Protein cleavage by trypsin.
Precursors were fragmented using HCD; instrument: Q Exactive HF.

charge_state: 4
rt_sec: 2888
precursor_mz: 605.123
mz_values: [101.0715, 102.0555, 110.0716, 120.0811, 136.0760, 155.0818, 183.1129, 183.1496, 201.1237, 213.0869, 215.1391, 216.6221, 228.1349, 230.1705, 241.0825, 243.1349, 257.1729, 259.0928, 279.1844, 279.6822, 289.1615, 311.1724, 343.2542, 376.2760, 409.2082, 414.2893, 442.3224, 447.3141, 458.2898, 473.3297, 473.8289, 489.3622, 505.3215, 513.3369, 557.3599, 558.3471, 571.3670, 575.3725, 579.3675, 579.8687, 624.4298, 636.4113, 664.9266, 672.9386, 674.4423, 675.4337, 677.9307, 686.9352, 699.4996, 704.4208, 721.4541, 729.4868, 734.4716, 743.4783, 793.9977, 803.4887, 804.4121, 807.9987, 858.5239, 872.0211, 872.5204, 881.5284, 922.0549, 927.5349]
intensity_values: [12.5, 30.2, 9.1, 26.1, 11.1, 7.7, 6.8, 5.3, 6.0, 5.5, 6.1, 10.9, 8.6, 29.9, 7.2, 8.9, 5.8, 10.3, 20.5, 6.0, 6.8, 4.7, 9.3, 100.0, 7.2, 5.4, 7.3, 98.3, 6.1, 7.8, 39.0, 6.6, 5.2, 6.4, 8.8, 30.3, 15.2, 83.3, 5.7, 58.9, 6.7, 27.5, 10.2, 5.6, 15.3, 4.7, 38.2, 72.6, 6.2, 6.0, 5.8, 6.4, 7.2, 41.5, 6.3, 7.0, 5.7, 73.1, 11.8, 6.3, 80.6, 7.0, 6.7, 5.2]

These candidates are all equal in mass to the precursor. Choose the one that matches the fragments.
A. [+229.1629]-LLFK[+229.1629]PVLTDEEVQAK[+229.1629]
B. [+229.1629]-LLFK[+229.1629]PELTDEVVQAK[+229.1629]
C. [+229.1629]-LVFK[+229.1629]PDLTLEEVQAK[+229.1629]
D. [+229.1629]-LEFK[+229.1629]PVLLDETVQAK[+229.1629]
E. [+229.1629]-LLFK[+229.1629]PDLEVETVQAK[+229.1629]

C
Number of matched b and y ions: 10 for A, 7 for B, 15 for C, 7 for D and 7 for E.

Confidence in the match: confident
Matched peaks:
ion	m/z
imm(Q)	101.0715
imm(E)	102.0555
imm(F)	120.0811
internal PD	213.0869
internal LT	215.1391
internal VQ	228.1349
cleaved tag	230.1705
internal EE-H2O	241.0825
internal LE	243.1349
internal EE	259.0928
b_1	343.2542
y_1	376.2760
b_2	442.3224
y_2	447.3141
b_4^2+	473.8289
y_3-H2O	557.3599
y_3-NH3	558.3471
y_3	575.3725
b_6^2+	579.8687
b_7^2+	636.4113
y_4	674.4423
b_8-H2O^2+	677.9307
b_8^2+	686.9352
b_9-H2O^2+	734.4716
b_9^2+	743.4783
y_5	803.4887
b_10^2+	807.9987
b_11^2+	872.5204
b_12^2+	922.0549